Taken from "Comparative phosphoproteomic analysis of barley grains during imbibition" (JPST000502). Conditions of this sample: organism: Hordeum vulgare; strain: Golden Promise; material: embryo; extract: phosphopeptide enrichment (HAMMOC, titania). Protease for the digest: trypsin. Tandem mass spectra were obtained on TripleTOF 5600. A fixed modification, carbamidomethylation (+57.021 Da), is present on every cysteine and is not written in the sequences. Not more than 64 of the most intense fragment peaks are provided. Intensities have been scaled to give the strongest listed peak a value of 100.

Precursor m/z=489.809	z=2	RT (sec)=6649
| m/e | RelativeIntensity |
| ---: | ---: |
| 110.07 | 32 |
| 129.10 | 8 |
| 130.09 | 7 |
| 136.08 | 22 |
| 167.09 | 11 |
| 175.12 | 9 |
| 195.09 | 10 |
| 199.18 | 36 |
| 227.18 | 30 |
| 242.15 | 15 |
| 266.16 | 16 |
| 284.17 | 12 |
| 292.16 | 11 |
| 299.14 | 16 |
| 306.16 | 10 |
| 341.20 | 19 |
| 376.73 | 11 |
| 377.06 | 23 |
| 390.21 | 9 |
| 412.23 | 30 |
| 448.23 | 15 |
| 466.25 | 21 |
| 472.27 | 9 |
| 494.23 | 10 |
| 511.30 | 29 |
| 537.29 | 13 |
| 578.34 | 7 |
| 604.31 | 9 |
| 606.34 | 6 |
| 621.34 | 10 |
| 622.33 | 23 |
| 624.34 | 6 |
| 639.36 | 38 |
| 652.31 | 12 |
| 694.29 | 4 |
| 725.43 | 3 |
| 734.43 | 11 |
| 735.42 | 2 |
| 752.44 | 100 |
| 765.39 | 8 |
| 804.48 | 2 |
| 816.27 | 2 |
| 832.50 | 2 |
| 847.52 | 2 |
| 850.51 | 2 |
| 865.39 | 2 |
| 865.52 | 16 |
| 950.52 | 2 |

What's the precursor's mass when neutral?
977.603 Da, i.e. (m/z − 1.00728) × 2.

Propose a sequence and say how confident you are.
LLLQVAGHK
Posterior probability: 0.99

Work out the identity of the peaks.
immonium H (110.07), int(GH) (195.09), a2 (199.18), b2 (227.18), int(LQ) (242.15), y2-H2O (266.16), y2 (284.17), y3 (341.20), y7++ (376.73), y4 (412.23), y5 (511.30), y6-NH3 (622.33), y6 (639.36), y7-NH3 (735.42), y7 (752.44), b8 (832.50), y8 (865.52)

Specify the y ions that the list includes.
y2, y3, y4, y5, y6, y7 and y8.

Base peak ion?
m/z 752.44, ion y7, the last 7 residues (LQVAGHK), charge 1+.

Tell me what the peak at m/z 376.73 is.
You are looking at y7++ at m/z 376.73, which corresponds to the last 7 residues (LQVAGHK), charge 2+.